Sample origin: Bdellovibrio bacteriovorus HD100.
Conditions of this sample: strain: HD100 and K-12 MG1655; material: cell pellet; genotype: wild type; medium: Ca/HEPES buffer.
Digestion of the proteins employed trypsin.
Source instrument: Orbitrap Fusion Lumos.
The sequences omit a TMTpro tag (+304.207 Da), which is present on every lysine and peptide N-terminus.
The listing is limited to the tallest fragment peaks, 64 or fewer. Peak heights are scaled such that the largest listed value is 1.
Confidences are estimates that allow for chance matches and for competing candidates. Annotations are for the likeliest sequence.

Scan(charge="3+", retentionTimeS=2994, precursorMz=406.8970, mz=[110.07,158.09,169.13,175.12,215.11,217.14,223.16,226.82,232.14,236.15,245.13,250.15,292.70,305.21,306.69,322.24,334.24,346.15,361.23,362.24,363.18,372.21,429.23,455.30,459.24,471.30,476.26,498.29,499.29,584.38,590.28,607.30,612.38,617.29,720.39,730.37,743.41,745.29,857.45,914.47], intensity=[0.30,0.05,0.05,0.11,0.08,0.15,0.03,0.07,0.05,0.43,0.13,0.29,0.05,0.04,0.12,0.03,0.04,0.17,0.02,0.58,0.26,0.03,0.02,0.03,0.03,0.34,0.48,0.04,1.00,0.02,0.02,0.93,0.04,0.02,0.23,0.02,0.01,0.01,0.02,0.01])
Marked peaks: y1+ +R 175.12; y2+ +G 232.14; y3+ +M 363.18; y4+ +I 476.26; y5+ +M 607.30; y6+ +I 720.39; y7+ +H 857.45; y7++ 429.23; b1+ +G 362.24; b2+ +H 499.29; b2++ 250.15; b3+ +I 612.38; b3++ 306.69; b4+ +M 743.41; b4++ 372.21; y1-NH3+ 158.09; y2-NH3+ 215.11; y3-NH3+ 346.15; y4-NH3+ 459.24; y5-NH3+ 590.28; a1+ 334.24; a2+ 471.30; a3+ 584.38; internal IM-CO 217.14; internal IM 245.13; imm(H) 110.07; tag ion 305.21
Sequence: GHIMIMGR
Match probability: 0.99
Other possibilities: none
Elemental formula: C46[13C]7H92N14[15N]2O12S2 | Calculated monoisotopic mass: 1217.6698 Da | Precursor error: -0.5 ppm | Matched intensity: 87% | Bond coverage: 7 of 7 | Source protein: Dihydrofolate reductase (folA, Q6MID1) | Organism: Bdellovibrio bacteriovorus | Neutral mass: 1217.669 Da